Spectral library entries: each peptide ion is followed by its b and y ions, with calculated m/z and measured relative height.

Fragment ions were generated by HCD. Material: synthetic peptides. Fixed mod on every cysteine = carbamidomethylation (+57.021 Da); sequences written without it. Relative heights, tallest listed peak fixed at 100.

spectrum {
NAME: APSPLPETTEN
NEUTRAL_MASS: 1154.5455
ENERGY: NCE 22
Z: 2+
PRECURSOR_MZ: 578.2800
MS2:
m/z 133.061 intensité 83.98 <y(1)>
m/z 169.097 intensité 2.00 <b(2)>
m/z 256.129 intensité 7.00 <b(3)>
m/z 262.103 intensité 17.00 <y(2)>
m/z 363.151 intensité 7.00 <y(3)>
m/z 464.199 intensité 9.00 <y(4)>
m/z 466.266 intensité 93.02 <b(5)>
m/z 563.319 intensité 2.00 <b(6)>
m/z 593.241 intensité 3.00 <y(5)>
m/z 690.294 intensité 100.00 <y(6)>
m/z 692.361 intensité 18.01 <b(7)>
m/z 793.409 intensité 12.00 <b(8)>
m/z 894.457 intensité 25.00 <b(9)>
m/z 900.431 intensité 6.00 <y(8)>
m/z 1023.499 intensité 81.01 <b(10)>
}

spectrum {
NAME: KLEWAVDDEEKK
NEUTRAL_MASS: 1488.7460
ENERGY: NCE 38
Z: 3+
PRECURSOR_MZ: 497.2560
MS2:
m/z 147.113 intensité 35.13 <y(1)>
m/z 242.186 intensité 18.91 <b(2)>
m/z 275.208 intensité 100.00 <y(2)>
m/z 279.158 intensité 5.40 <b(4)++>
m/z 324.664 intensité 16.21 <y(5)++>
m/z 371.229 intensité 27.01 <b(3)>
m/z 382.177 intensité 10.81 <y(6)++>
m/z 404.250 intensité 24.32 <y(3)>
m/z 431.711 intensité 2.70 <y(7)++>
m/z 533.293 intensité 24.32 <y(4)>
m/z 557.308 intensité 21.62 <b(4)>
m/z 628.345 intensité 59.43 <b(5)>
m/z 648.320 intensité 32.42 <y(5)>
m/z 763.347 intensité 70.25 <y(6)>
m/z 862.415 intensité 18.91 <y(7)>
m/z 933.452 intensité 8.11 <y(8)>
}

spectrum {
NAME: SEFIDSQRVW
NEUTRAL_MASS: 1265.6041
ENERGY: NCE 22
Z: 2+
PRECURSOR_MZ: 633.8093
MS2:
m/z 205.097 intensité 33.01 <y(1)>
m/z 217.082 intensité 54.98 <b(2)>
m/z 304.166 intensité 11.00 <y(2)>
m/z 364.150 intensité 77.98 <b(3)>
m/z 452.238 intensité 2.00 <y(7)++>
m/z 460.267 intensité 13.00 <y(3)>
m/z 477.234 intensité 21.00 <b(4)>
m/z 482.230 intensité 18.01 <b(8)++>
m/z 525.772 intensité 52.00 <y(8)++>
m/z 531.764 intensité 13.00 <b(9)++>
m/z 588.325 intensité 10.00 <y(4)>
m/z 590.293 intensité 2.00 <y(9)++>
m/z 592.261 intensité 9.00 <b(5)>
m/z 675.357 intensité 29.00 <y(5)>
m/z 679.293 intensité 3.00 <b(6)>
m/z 790.384 intensité 100.00 <y(6)>
m/z 807.352 intensité 2.00 <b(7)>
m/z 903.468 intensité 42.99 <y(7)>
m/z 963.453 intensité 12.00 <b(8)>
m/z 1050.537 intensité 34.01 <y(8)>
m/z 1062.521 intensité 33.01 <b(9)>
}

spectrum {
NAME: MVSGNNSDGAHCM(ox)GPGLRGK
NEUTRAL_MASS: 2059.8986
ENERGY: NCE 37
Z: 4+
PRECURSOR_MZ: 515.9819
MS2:
m/z 147.113 intensité 36.01 <y(1)>
m/z 231.116 intensité 58.01 <b(2)>
m/z 314.200 intensité 15.00 <y(6)++>
m/z 318.148 intensité 6.00 <b(3)>
m/z 342.711 intensité 5.00 <y(7)++>
m/z 360.235 intensité 13.00 <y(3)>
m/z 416.229 intensité 8.00 <y(8)++>
m/z 419.538 intensité 5.00 <y(12)+++>
m/z 473.319 intensité 8.00 <y(4)>
m/z 489.213 intensité 5.00 <b(5)>
m/z 496.244 intensité 16.00 <y(9)++>
m/z 530.341 intensité 29.00 <y(5)>
m/z 564.774 intensité 56.01 <y(10)++>
m/z 600.292 intensité 22.00 <y(11)++>
m/z 627.394 intensité 47.00 <y(6)>
m/z 628.803 intensité 100.00 <y(12)++>
m/z 684.415 intensité 60.01 <y(7)>
m/z 686.316 intensité 50.98 <y(13)++>
m/z 729.832 intensité 66.02 <y(14)++>
m/z 786.854 intensité 25.00 <y(15)++>
m/z 831.451 intensité 25.00 <y(8)>
m/z 843.875 intensité 7.00 <y(16)++>
m/z 915.902 intensité 8.00 <y(18)++>
m/z 991.481 intensité 35.01 <y(9)>
m/z 1128.540 intensité 10.00 <y(10)>
}

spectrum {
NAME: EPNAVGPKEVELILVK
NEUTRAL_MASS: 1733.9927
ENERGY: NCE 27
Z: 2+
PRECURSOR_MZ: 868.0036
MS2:
m/z 147.113 intensité 34.62 <y(1)>
m/z 246.181 intensité 50.00 <y(2)>
m/z 359.265 intensité 38.45 <y(3)>
m/z 412.183 intensité 19.23 <b(4)>
m/z 472.349 intensité 11.54 <y(4)>
m/z 511.251 intensité 34.62 <b(5)>
m/z 568.273 intensité 7.69 <b(6)>
m/z 575.791 intensité 7.69 <b(11)++>
m/z 585.433 intensité 7.69 <y(5)>
m/z 612.882 intensité 15.38 <y(11)++>
m/z 632.333 intensité 50.00 <b(12)++>
m/z 662.416 intensité 19.23 <y(12)++>
m/z 688.875 intensité 65.38 <b(13)++>
m/z 697.935 intensité 15.38 <y(13)++>
m/z 745.417 intensité 30.76 <b(14)++>
m/z 754.956 intensité 26.93 <y(14)++>
m/z 794.951 intensité 15.38 <b(15)++>
m/z 803.482 intensité 80.76 <y(15)++>
m/z 813.544 intensité 3.85 <y(7)>
m/z 942.587 intensité 7.69 <y(8)>
m/z 1021.531 intensité 3.85 <b(10)>
m/z 1150.574 intensité 7.69 <b(11)>
m/z 1167.735 intensité 26.93 <y(10)>
m/z 1224.756 intensité 100.00 <y(11)>
m/z 1263.658 intensité 15.38 <b(12)>
m/z 1323.825 intensité 19.23 <y(12)>
m/z 1376.742 intensité 26.93 <b(13)>
m/z 1489.826 intensité 19.23 <b(14)>
m/z 1508.905 intensité 3.85 <y(14)>
m/z 1588.895 intensité 11.54 <b(15)>
}

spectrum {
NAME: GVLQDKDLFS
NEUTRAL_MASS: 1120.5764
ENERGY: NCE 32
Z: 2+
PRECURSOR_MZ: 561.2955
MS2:
m/z 106.050 intensité 31.01 <y(1)>
m/z 157.097 intensité 29.00 <b(2)>
m/z 253.118 intensité 49.00 <y(2)>
m/z 270.181 intensité 17.00 <b(3)>
m/z 483.251 intensité 6.00 <y(8)++>
m/z 609.324 intensité 9.00 <y(5)>
m/z 641.362 intensité 7.00 <b(6)>
m/z 724.351 intensité 33.01 <y(6)>
m/z 756.389 intensité 60.99 <b(7)>
m/z 852.410 intensité 28.00 <y(7)>
m/z 869.473 intensité 100.00 <b(8)>
m/z 965.494 intensité 16.00 <y(8)>
m/z 1016.541 intensité 8.00 <b(9)>
}

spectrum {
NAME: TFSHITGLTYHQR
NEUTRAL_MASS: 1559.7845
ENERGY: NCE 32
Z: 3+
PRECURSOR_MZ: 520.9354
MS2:
m/z 175.119 intensité 20.00 <y(1)>
m/z 220.622 intensité 42.99 <y(3)++>
m/z 249.123 intensité 34.01 <b(2)>
m/z 302.154 intensité 28.00 <y(4)++>
m/z 303.178 intensité 41.99 <y(2)>
m/z 336.155 intensité 5.00 <b(3)>
m/z 352.677 intensité 32.01 <y(5)++>
m/z 372.687 intensité 2.00 <b(7)++>
m/z 409.219 intensité 48.00 <y(6)++>
m/z 429.229 intensité 2.00 <b(8)++>
m/z 437.730 intensité 15.00 <y(7)++>
m/z 440.236 intensité 100.00 <y(3)>
m/z 473.214 intensité 21.00 <b(4)>
m/z 479.753 intensité 10.00 <b(9)++>
m/z 488.254 intensité 37.01 <y(8)++>
m/z 544.796 intensité 29.00 <y(9)++>
m/z 586.298 intensité 18.99 <b(5)>
m/z 603.300 intensité 73.00 <y(4)>
m/z 613.325 intensité 29.00 <y(10)++>
m/z 629.814 intensité 2.00 <b(11)++>
m/z 656.841 intensité 54.00 <y(11)++>
m/z 687.346 intensité 8.00 <b(6)>
m/z 693.844 intensité 1.00 <b(12)++>
m/z 704.347 intensité 58.98 <y(5)>
m/z 730.376 intensité 6.00 <y(12)++>
m/z 744.367 intensité 24.00 <b(7)>
m/z 817.432 intensité 6.00 <y(6)>
m/z 857.452 intensité 16.00 <b(8)>
m/z 874.453 intensité 28.00 <y(7)>
m/z 958.499 intensité 10.00 <b(9)>
m/z 975.501 intensité 50.98 <y(8)>
m/z 1088.585 intensité 21.00 <y(9)>
m/z 1121.563 intensité 1.00 <b(10)>
}

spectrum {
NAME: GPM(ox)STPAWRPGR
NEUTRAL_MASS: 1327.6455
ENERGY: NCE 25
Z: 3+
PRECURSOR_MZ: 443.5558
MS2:
m/z 155.081 intensité 12.00 <b(2)>
m/z 175.119 intensité 3.00 <y(1)>
m/z 302.117 intensité 5.00 <b(3)>
m/z 329.193 intensité 2.00 <y(3)>
m/z 389.149 intensité 1.00 <b(4)>
m/z 420.235 intensité 32.01 <y(7)++>
m/z 470.759 intensité 18.01 <y(8)++>
m/z 490.197 intensité 1.00 <b(5)>
m/z 514.275 intensité 100.00 <y(9)++>
m/z 587.793 intensité 77.98 <y(10)++>
}

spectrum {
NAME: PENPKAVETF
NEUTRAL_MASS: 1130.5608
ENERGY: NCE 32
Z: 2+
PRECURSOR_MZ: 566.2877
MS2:
m/z 166.086 intensité 100.00 <y(1)>
m/z 227.103 intensité 45.00 <b(2)>
m/z 267.134 intensité 56.98 <y(2)>
m/z 341.146 intensité 34.01 <b(3)>
m/z 368.703 intensité 5.00 <b(7)++>
m/z 433.224 intensité 7.00 <b(8)++>
m/z 483.748 intensité 4.00 <b(9)++>
m/z 566.293 intensité 56.98 <b(5)>
m/z 637.330 intensité 16.00 <b(6)>
m/z 736.399 intensité 18.99 <b(7)>
m/z 791.430 intensité 20.00 <y(7)>
m/z 865.441 intensité 29.00 <b(8)>
m/z 905.473 intensité 12.00 <y(8)>
m/z 966.489 intensité 12.00 <b(9)>
m/z 1034.515 intensité 10.00 <y(9)>
}

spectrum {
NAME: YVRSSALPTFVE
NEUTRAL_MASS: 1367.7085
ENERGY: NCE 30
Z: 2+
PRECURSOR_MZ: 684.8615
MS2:
m/z 148.060 intensité 17.00 <y(1)>
m/z 247.129 intensité 29.00 <y(2)>
m/z 263.139 intensité 2.00 <b(2)>
m/z 389.216 intensité 3.00 <b(7)++>
m/z 394.197 intensité 4.00 <y(3)>
m/z 419.240 intensité 2.00 <b(3)>
m/z 437.743 intensité 8.00 <b(8)++>
m/z 488.267 intensité 10.00 <b(9)++>
m/z 561.801 intensité 8.00 <b(10)++>
m/z 592.298 intensité 21.00 <y(5)>
m/z 593.304 intensité 6.00 <b(5)>
m/z 611.335 intensité 2.00 <b(11)++>
m/z 664.341 intensité 8.00 <b(6)>
m/z 777.425 intensité 100.00 <b(7)>
m/z 975.526 intensité 37.99 <b(9)>
m/z 1106.584 intensité 2.00 <y(10)>
m/z 1122.594 intensité 52.98 <b(10)>
m/z 1221.663 intensité 3.00 <b(11)>
}

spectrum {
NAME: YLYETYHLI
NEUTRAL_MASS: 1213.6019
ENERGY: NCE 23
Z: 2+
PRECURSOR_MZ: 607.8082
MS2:
m/z 132.102 intensité 4.00 <y(1)>
m/z 277.155 intensité 42.99 <b(2)>
m/z 382.245 intensité 4.00 <y(3)>
m/z 440.218 intensité 7.00 <b(3)>
m/z 469.735 intensité 8.00 <y(7)++>
m/z 646.356 intensité 12.00 <y(5)>
m/z 775.398 intensité 23.00 <y(6)>
m/z 938.462 intensité 100.00 <y(7)>
m/z 1051.546 intensité 9.00 <y(8)>
}

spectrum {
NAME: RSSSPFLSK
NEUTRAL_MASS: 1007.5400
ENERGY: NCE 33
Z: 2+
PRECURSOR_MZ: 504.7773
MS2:
m/z 147.113 intensité 41.99 <y(1)>
m/z 234.145 intensité 97.02 <y(2)>
m/z 258.132 intensité 17.00 <b(5)++>
m/z 331.172 intensité 2.00 <b(3)>
m/z 331.666 intensité 3.00 <b(6)++>
m/z 347.229 intensité 17.00 <y(3)>
m/z 388.208 intensité 4.00 <b(7)++>
m/z 418.204 intensité 43.99 <b(4)>
m/z 431.725 intensité 4.00 <b(8)++>
m/z 494.297 intensité 2.00 <y(4)>
m/z 515.257 intensité 3.00 <b(5)>
m/z 591.350 intensité 4.00 <y(5)>
m/z 662.326 intensité 100.00 <b(6)>
m/z 775.410 intensité 37.99 <b(7)>
m/z 852.446 intensité 2.00 <y(8)>
m/z 862.442 intensité 16.00 <b(8)>
}

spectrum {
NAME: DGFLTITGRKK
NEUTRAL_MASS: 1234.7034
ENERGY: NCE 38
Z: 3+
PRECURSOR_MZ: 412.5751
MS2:
m/z 147.113 intensité 5.00 <y(1)>
m/z 173.056 intensité 11.00 <b(2)>
m/z 275.208 intensité 4.00 <y(2)>
m/z 295.193 intensité 11.00 <y(5)++>
m/z 320.124 intensité 6.00 <b(3)>
m/z 351.735 intensité 12.00 <y(6)++>
m/z 402.259 intensité 18.01 <y(7)++>
m/z 431.309 intensité 1.00 <y(3)>
m/z 458.801 intensité 7.00 <y(8)++>
m/z 488.330 intensité 22.00 <y(4)>
m/z 589.378 intensité 100.00 <y(5)>
m/z 702.462 intensité 30.00 <y(6)>
m/z 803.510 intensité 24.00 <y(7)>
m/z 916.594 intensité 2.00 <y(8)>
}